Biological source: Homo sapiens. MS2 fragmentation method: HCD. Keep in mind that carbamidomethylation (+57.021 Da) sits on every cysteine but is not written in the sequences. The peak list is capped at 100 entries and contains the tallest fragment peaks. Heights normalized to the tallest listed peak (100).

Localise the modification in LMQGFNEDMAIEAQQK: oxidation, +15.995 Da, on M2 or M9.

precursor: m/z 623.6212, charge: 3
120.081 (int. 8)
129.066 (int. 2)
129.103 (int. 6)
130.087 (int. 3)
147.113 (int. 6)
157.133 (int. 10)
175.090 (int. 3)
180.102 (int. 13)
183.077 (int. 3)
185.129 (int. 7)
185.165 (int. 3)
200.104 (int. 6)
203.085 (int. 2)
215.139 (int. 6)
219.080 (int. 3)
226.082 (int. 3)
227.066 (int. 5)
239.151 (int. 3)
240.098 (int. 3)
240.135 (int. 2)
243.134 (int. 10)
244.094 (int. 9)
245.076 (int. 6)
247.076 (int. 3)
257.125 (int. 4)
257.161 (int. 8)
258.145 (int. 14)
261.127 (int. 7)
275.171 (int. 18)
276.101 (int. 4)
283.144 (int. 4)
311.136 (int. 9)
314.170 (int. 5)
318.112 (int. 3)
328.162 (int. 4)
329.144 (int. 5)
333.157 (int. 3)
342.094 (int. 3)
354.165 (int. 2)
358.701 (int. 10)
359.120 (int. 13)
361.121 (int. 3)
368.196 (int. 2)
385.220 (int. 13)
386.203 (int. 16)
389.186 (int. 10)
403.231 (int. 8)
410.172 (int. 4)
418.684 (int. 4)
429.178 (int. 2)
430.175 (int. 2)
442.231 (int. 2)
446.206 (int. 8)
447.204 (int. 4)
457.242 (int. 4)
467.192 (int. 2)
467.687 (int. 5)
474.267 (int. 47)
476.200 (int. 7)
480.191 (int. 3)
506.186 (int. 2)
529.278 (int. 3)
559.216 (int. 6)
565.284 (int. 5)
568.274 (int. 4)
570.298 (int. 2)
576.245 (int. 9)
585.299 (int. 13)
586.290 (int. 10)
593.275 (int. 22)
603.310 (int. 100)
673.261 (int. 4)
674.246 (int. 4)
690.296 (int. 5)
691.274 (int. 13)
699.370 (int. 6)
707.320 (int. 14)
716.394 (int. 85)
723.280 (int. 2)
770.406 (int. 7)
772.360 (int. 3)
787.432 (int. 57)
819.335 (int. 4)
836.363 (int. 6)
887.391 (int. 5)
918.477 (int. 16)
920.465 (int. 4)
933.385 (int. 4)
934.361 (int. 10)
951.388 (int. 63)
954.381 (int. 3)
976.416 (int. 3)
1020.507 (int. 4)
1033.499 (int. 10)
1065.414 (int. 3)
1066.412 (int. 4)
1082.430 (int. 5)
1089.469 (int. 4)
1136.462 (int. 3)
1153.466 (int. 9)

Placement on M2 fits b5 at 593.275, y8 at 918.477 and b8 at 951.388; placement on M9 does not. The residue carrying it is M2: LM[Oxidation]QGFNEDMAIEAQQK.

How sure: 0.99
Peaks accounted for: Imm-F (120.081), y1-H2O (129.103), y1-NH3 (130.087), y1 (147.113), internal-AI-CO (157.133), internal-MA-CO (175.090), internal-AI (185.129), internal-AQ (200.104), internal-MA (203.085), internal-IE-CO (215.139), internal-DM-CO (219.080), internal-NE-H2O (226.082), internal-ED-H2O (227.066), internal-IE (243.134), internal-NE (244.094), internal-ED (245.076), internal-DM (247.076), internal-QQ (257.125), y2-H2O (257.161), y2-NH3 (258.145), b2 (261.127), y2 (275.171), internal-M[Oxidation]Q (276.101), internal-EAQ-H2O (311.136), internal-AIE (314.170), internal-DMA (318.112), internal-AQQ (328.162), internal-EAQ (329.144), internal-QGF (333.157), y6++ (358.701), internal-NED (359.120), y3-H2O (385.220), y3-NH3 (386.203), b3 (389.186), y3 (403.231), b4-NH3 (429.178), internal-IEAQ (442.231), b4 (446.206), y4-NH3 (457.242), y4 (474.267), internal-M[Oxidation]QGF (480.191), internal-FNED (506.186), b5-CH4SO (529.278), a5 (565.284), b5-NH3 (576.245), y5-H2O (585.299), y5-NH3 (586.290), b5 (593.275), y5 (603.310), b6-NH3 (690.296), y6-NH3 (699.370), b6 (707.320), y6 (716.394), y7-NH3 (770.406), b7-CH4SO (772.360), y7 (787.432), b7-NH3 (819.335), b7 (836.363), b8-CH4SO (887.391), y8 (918.477), b8-H2O (933.385), b8-NH3 (934.361), b8 (951.388), y9 (1033.499), b9 (1082.430), b10-CH4SO (1089.469), b10 (1153.466)